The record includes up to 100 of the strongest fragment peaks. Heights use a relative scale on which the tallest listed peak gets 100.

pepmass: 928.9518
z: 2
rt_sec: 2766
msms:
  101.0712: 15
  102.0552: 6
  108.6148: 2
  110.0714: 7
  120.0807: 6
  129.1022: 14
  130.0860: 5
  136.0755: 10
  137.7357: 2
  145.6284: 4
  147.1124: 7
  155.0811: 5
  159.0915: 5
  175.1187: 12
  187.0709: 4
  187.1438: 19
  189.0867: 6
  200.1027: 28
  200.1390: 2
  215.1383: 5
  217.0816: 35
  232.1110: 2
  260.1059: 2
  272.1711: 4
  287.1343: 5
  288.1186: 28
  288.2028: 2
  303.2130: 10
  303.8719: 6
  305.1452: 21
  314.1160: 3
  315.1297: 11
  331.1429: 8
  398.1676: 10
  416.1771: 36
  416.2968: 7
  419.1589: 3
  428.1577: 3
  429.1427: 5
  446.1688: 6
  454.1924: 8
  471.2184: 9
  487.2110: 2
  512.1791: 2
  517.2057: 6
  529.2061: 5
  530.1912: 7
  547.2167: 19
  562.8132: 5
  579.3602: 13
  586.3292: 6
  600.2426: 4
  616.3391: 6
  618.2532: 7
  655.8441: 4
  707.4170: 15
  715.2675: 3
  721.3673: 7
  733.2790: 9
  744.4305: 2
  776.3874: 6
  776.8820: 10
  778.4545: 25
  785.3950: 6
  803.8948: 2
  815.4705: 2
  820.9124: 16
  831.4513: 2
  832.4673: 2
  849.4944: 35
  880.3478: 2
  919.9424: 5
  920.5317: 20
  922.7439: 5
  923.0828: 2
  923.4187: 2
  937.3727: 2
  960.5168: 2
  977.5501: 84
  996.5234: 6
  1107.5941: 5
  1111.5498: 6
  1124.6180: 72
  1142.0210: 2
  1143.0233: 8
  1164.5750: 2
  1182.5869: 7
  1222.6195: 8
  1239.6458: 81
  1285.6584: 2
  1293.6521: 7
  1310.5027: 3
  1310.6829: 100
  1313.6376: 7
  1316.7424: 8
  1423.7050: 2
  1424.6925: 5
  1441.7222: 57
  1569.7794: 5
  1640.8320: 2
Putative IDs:
1) TDAQMADFGAAAQYLRK	confident, 99%
Mods: none; Theoretical neutral mass: 1855.8887 Da; Precursor mass error: +0.2 ppm; Intensity explained: 80%; Protein: Myosin-6 (MYH6, P13533); Taxon: Homo sapiens; Order taken from the database: T1-D2
Marked peaks: 147.1124 -> y1 +K | 303.2130 -> y2 +R | 416.2968 -> y3 +L | 579.3602 -> y4 +Y | 707.4170 -> y5 +Q | 778.4545 -> y6 +A | 849.4944 -> y7 +A | 920.5317 -> y8 +A | 977.5501 -> y9 +G | 1124.6180 -> y10 +F | 562.8132 -> y10 2+ | 1239.6458 -> y11 +D | 1310.6829 -> y12 +A | 655.8441 -> y12 2+ | 1441.7222 -> y13 +M | 721.3673 -> y13 2+ | 1569.7794 -> y14 +Q | 785.3950 -> y14 2+ | 1640.8320 -> y15 +A | 820.9124 -> y15 2+ | 217.0816 -> b2 +TD | 288.1186 -> b3 +A | 416.1771 -> b4 +Q | 547.2167 -> b5 +M | 618.2532 -> b6 +A | 733.2790 -> b7 +D | 880.3478 -> b8 +F | 937.3727 -> b9 +G | 129.1022 -> y1-H2O | 130.0860 -> y1-NH3 | 832.4673 -> y7-NH3 | 960.5168 -> y9-NH3 | 1107.5941 -> y10-NH3 | 1222.6195 -> y11-NH3 | 1293.6521 -> y12-NH3 | 1423.7050 -> y13-H2O | 1424.6925 -> y13-NH3 | 776.3874 -> y14-H2O 2+ | 776.8820 -> y14-NH3 2+ | 398.1676 -> b4-H2O | 529.2061 -> b5-H2O | 530.1912 -> b5-NH3 | 600.2426 -> b6-H2O | 715.2675 -> b7-H2O | 189.0867 -> a2 | 919.9424 -> p-H2O 2+ | 187.0709 -> int DA | 200.1027 -> int AQ | 232.1110 -> int QM-CO | 260.1059 -> int QM | 315.1297 -> int DAQ | 331.1429 -> int AQM | 446.1688 -> int DAQM | 101.0712 -> Imm-Q | 120.0807 -> Imm-F | 136.0755 -> Imm-Y

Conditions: organism=Homo sapiens. Conditions of this sample: material: right atrium biopsy; clinical group: mitral valve regurgitation; fraction: 11. Protease used: trypsin. MS2 spectra: HCD, acquired on Q Exactive.